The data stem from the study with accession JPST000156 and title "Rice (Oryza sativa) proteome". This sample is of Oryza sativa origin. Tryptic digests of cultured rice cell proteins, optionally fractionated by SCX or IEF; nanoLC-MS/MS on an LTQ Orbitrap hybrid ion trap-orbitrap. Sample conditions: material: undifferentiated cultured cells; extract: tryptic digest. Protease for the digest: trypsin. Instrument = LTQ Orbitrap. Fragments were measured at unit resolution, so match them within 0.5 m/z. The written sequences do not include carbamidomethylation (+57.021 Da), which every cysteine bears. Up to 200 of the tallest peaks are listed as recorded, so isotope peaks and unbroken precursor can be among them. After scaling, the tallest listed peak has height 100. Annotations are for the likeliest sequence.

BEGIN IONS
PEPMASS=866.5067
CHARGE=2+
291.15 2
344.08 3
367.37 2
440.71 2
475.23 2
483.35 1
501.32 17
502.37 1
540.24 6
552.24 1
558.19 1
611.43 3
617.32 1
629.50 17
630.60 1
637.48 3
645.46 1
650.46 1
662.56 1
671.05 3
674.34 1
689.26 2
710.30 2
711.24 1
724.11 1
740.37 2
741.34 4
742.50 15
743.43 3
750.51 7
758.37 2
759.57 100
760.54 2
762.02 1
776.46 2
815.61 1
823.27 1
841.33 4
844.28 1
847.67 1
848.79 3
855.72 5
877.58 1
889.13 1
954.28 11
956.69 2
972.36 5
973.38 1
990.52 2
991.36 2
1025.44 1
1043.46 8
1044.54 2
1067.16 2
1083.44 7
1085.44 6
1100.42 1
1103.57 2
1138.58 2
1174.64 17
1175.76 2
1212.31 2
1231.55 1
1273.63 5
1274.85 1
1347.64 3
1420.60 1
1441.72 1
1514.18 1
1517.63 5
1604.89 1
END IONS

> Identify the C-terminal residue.
Lysine, i.e. K.

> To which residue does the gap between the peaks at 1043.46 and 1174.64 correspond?
The match is methionine (M): gap 131.18, residue mass 131.04.

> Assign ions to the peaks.
  501.32 y5
  502.37 y5 iso1
  540.24 b5-H2O
  611.43 y6-H2O
  629.50 y6
  630.60 y6 iso1
  637.48 y12^2
  742.50 y7
  743.43 y7 iso1
  750.51 y14-H2O^2
  758.37 b7-H2O
  759.57 y14^2
  855.72 y8
  956.69 y9
  972.36 b9-H2O
  973.38 b9-H2O iso1
  990.52 b9
  991.36 b9 iso1
  1043.46 y10
  1044.54 y10 iso1
  1085.44 b10-H2O
  1174.64 y11
  1175.76 y11 iso1
  1273.63 y12

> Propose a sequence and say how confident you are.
{"TLPFVMSTIIKPLSGK": 0.99}

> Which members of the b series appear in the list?
b9.

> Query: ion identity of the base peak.
That's y14^2 at m/z 759.57, in other words the last 14 residues (PFVMSTIIKPLSGK), charge 2+.

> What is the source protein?
E3 ubiquitin-protein ligase listerin (OsJ_04974, B9EX16), residues 1240 to 1255; number of other genes with the same peptide: 1.